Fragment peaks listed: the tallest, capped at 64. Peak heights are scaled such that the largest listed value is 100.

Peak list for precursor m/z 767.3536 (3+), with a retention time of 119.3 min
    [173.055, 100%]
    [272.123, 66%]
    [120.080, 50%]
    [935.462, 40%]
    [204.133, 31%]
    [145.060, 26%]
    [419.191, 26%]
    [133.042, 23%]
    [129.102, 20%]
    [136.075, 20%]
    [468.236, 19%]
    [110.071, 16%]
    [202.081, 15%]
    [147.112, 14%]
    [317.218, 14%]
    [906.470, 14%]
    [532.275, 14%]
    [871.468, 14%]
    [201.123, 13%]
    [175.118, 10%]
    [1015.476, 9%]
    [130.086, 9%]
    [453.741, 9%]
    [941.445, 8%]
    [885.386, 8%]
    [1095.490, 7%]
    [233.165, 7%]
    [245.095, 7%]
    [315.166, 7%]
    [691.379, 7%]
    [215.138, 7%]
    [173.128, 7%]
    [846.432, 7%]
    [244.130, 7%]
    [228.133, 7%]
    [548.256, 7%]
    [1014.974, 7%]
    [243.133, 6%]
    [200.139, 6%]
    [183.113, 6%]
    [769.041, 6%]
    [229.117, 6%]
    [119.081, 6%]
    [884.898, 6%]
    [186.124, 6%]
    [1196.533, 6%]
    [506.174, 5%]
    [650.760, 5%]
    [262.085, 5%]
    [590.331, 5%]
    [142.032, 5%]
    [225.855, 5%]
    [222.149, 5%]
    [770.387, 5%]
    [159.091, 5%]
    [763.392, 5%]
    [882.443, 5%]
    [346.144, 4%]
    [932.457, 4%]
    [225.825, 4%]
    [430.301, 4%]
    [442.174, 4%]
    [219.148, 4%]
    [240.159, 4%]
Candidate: (+43.01)-EVFLSNLEETC(+57.02)PM(+15.99)TC(+57.02)ILGK
Confidence: 90%
Elemental formula: C97H158N24O34S3
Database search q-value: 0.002
Protein: Protein polybromo-1 (PBRM1, Q86U86)
Organism: Homo sapiens
Measured neutral mass: 2299.039 Da
Stretches of unproven order: S5-L7, P12-M13
Interpreted peaks:
    [173.055, 100%] b1
    [272.123, 66%] b2
    [120.080, 50%] F immonium
    [935.462, 40%] y8
    [204.133, 31%] y2
    [145.060, 26%] a1
    [419.191, 26%] b3
    [133.042, 23%] C(cam) immonium
    [129.102, 20%] y1-18
    [136.075, 20%] unassigned
    [468.236, 19%] y8^2
    [110.071, 16%] unassigned
    [202.081, 15%] SN internal
    [147.112, 14%] y1
    [317.218, 14%] y3
    [906.470, 14%] unassigned
    [532.275, 14%] b4
    [871.468, 14%] y8-64
    [201.123, 13%] LS internal
    [175.118, 10%] unassigned
    [1015.476, 9%] y17^2+i
    [130.086, 9%] y1-17
    [453.741, 9%] unassigned
    [941.445, 8%] y16^2
    [885.386, 8%] unassigned
    [1095.490, 7%] y9
    [233.165, 7%] unassigned
    [245.095, 7%] PM(+15.99) internal
    [315.166, 7%] LSN internal
    [691.379, 7%] y6
    [215.138, 7%] LE-28 internal
    [173.128, 7%] LS-28 internal
    [846.432, 7%] b7
    [244.130, 7%] a2
    [228.133, 7%] NL internal
    [548.256, 7%] y9^2
    [1014.974, 7%] y17^2
    [243.133, 6%] LE internal
    [200.139, 6%] NL-28 internal
    [183.113, 6%] LS-18 internal
    [769.041, 6%] unassigned
    [229.117, 6%] unassigned
    [119.081, 6%] unassigned
    [884.898, 6%] y15^2
    [186.124, 6%] y2-18
    [1196.533, 6%] y10
    [506.174, 5%] TC(+57.02)PM(+15.99) internal
    [650.760, 5%] unassigned
    [262.085, 5%] TC(+57.02) internal
    [590.331, 5%] y5
    [142.032, 5%] unassigned
    [225.855, 5%] unassigned
    [222.149, 5%] unassigned
    [770.387, 5%] unassigned
    [159.091, 5%] unassigned
    [763.392, 5%] unassigned
    [882.443, 5%] unassigned
    [346.144, 4%] PM(+15.99)T internal
    [932.457, 4%] unassigned
    [225.825, 4%] unassigned
    [430.301, 4%] y4
    [442.174, 4%] unassigned
    [219.148, 4%] unassigned
    [240.159, 4%] unassigned

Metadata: The biological source of the sample is Homo sapiens. Structural study of the recombinant 13-subunit human PBAF chromatin remodeling complex bound to an in vitro acetylated nucleosome in the ADP-BeF3 state. Cross-linking mass spectrometry of the PBAF-nucleosome complex supported cryo-EM model building; the three runs are repeat injections of one cross-linked sample. Conditions of this sample: strain: Expi293F; material: purified recombinant PBAF complex bound to acetylated nucleosome; treatment: DSS cross-linking with ADP-BeF3. Cleaved with trypsin. Run on Q Exactive, fragmented with HCD.